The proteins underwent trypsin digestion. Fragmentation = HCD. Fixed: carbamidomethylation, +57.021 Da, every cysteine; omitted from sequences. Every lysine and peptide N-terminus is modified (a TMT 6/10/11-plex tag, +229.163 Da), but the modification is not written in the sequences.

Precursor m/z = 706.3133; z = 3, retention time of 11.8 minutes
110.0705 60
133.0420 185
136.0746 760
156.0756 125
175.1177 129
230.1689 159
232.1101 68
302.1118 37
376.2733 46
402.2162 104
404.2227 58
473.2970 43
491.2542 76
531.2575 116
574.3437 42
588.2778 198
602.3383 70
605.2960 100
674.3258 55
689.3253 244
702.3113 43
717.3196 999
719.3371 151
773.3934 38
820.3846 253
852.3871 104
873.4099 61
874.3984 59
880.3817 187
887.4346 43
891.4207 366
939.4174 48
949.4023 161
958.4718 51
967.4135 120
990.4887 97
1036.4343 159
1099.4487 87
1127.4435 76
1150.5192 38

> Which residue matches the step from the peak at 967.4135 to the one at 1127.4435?
A difference of 160.0300 is observed; it matches cysteine (C) with carbamidomethylation, residue mass 160.0306.

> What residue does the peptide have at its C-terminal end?
Arginine, written R.

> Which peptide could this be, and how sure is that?
#1 GDEGEYSCVATNNSGTAR (near certain)

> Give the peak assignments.
717.32 b5
136.07 imm(Y)
891.42 y9
820.38 y8
689.33 a5
588.28 b4
880.38 b6
133.04 imm(C(cam))
949.40 b7-H2O
230.17 intact tag
719.34 y7
175.12 y1
967.41 b7
531.26 b3
402.22 b2
852.39 a6
605.30 y6
990.49 y10
1099.45 a8
491.25 y5
1127.44 b8
873.41 y9-H2O
874.40 y9-NH3
404.22 y4
939.42 a7
702.31 y7-NH3
1150.52 y11

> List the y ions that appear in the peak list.
y1, y4, y5, y6, y7, y8, y9, y10 and y11.

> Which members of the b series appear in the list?
b2, b3, b4, b5, b6, b7 and b8.

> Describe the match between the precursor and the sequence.
Theoretical m/z = 706.3183, thus error = -7.1 ppm.